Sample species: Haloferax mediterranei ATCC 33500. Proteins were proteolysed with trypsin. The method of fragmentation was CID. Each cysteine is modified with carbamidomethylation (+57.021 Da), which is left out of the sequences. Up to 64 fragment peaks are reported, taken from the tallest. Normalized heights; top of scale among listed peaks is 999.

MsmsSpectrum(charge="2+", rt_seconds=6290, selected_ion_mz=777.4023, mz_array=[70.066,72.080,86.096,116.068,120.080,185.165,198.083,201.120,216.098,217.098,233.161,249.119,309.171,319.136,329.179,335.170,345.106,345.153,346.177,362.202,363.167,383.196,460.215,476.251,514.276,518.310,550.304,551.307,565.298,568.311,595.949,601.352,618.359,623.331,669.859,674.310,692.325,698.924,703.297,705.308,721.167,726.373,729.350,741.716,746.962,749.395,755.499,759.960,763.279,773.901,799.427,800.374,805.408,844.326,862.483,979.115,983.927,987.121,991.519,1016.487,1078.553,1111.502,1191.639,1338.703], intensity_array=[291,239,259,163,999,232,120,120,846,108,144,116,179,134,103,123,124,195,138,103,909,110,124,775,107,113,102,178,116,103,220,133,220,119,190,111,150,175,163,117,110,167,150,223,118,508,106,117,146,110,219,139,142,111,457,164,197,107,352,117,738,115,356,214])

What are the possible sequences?
NTFISEIMTTAGLR (confident, 99%)

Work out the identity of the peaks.
120.080 [Imm-F], 363.167 [b3], 216.098 [b2], 476.251 [b4], 1078.553 [y10], 749.395 [y7], 862.483 [y8], 1191.639 [y11], 991.519 [y9], 86.096 [Imm-L/I], 618.359 [y6], 1338.703 [y12], 345.153 [b3-H2O], 669.859 [y12++], 692.325 [b6], 805.408 [b7], 346.177 [int IMT], 335.170 [a3], 674.310 [b6-H2O]

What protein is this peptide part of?
ABC-type cobalamin/Iron(III)-siderophore transport system, substrate-binding protein (fhuB, I3R3M4), residues 204 to 217.

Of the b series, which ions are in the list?
b2, b3, b4, b6 and b7.

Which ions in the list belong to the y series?
y6, y7, y8, y9, y10, y11 and y12.

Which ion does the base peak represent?
At m/z 120.080: Imm-F, corresponding to the immonium ion of phenylalanine.